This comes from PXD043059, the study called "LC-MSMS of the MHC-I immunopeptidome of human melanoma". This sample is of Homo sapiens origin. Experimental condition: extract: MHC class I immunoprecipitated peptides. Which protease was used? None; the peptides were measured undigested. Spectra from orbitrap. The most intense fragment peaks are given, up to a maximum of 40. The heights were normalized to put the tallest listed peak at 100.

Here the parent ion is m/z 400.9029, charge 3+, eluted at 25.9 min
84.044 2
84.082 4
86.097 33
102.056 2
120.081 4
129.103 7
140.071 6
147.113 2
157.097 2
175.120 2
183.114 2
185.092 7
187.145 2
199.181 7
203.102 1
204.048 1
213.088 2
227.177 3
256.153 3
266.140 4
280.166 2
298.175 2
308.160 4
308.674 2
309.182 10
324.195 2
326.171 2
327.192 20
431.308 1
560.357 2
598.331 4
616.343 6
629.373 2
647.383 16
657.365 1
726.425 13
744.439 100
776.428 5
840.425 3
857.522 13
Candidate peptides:
* ETIIPSERKK (very high)
Modified residues: none
Chemical formula: C52H93N15O17
Monoisotopic mass: 1199.6874 Da
Precursor mass error: -0.4 ppm
Intensity explained: 76%
Cleavages seen: 6 of 9
Organism: Homo sapiens
Neutral mass: 1199.687 Da
Peak annotations:
  147.11 y1
  431.31 y3
  560.36 y4
  647.38 y5
  324.20 y5^2+
  744.44 y6
  857.52 y7
  129.10 y1-H2O
  629.37 y5-H2O
  726.43 y6-H2O
  213.09 b2-H2O
  326.17 b3-H2O
  102.06 a1
  203.10 a2
  157.10 int. PS-CO
  185.09 int. PS
  199.18 int. II-CO
  227.18 int. II
  280.17 int. IPS-H2O
  298.18 int. IPS
  598.33 int. PSERK
  84.04 immonium E-H2O
  84.08 immonium K-NH3
  86.10 immonium L/I